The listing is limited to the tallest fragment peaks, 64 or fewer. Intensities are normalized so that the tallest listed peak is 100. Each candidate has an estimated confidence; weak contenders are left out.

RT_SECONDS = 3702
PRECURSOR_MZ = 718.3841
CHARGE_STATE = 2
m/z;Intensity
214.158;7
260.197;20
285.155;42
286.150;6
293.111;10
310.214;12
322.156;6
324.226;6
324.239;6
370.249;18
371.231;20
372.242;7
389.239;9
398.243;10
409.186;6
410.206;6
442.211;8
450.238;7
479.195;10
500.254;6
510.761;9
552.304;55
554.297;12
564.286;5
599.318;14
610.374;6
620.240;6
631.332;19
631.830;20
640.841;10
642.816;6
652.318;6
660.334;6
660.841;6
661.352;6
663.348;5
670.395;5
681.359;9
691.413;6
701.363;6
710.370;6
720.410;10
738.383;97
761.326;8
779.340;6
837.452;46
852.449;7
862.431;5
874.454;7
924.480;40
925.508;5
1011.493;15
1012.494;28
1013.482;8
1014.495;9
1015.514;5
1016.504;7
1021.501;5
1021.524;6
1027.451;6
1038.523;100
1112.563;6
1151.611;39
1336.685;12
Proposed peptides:
#1 VGQINSVWYELK 99%
Precursor mass error: +2.0 ppm; Intensity explained: 65%; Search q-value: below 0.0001
Annotated peaks: 260.197 (y2); 285.155 (b3); 293.111 (int(YE)); 371.231 (y3-H2O); 389.239 (y3); 398.243 (b4); 479.195 (int(WYE)); 510.761 (y8-H2O^2); 552.304 (y4); 599.318 (b6); 631.332 (y10-H2O^2); 631.830 (y10-NH3^2); 660.334 (y11-NH3^2); 660.841 (y11-NH3^2 isotope); 681.359 (b7-NH3); 738.383 (y5); 837.452 (y6); 924.480 (y7); 1021.501 (y8-NH3); 1038.523 (y8); 1151.611 (y9); 1336.685 (y11)

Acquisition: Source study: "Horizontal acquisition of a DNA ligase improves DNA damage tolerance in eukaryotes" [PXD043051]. The sample material stems from Adineta vaga. Sample details: material: whole animal soluble protein extract. The protease here was trypsin. Instrument of acquisition: timsTOF Pro.